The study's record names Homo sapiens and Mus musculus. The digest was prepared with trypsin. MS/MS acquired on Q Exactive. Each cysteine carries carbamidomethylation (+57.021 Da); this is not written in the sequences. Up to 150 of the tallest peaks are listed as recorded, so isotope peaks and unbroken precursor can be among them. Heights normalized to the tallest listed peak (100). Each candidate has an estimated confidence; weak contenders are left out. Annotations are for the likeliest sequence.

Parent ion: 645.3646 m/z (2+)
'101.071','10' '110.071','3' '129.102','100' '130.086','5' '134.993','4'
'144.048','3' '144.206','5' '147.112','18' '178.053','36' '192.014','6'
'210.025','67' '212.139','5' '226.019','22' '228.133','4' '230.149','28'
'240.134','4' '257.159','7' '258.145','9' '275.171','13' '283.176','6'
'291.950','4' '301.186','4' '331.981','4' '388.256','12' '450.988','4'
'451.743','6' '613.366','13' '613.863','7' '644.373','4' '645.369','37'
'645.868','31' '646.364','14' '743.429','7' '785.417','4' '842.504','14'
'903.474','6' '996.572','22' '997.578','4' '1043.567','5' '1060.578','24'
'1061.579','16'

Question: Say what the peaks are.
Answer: 129.102 = y1-H2O+, 230.149 = b2+, 1060.578 = y9+, 147.112 = y1+, 1061.579 = y9+ M+1, 842.504 = y7+, 275.171 = y2+, 613.366 = precursor-CH4SO++, 388.256 = y3+, 101.071 = imm Q, 258.145 = y2-NH3+, 743.429 = y6+, 613.863 = precursor-CH4SO++ M+1, 257.159 = y2-H2O+, 451.743 = b8++, 283.176 = b3-H2O+, 212.139 = b2-H2O+, 130.086 = y1-NH3+, 301.186 = b3+

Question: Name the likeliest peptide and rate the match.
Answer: TKAM(+15.99)VNLQIQK
Est. probability: 99%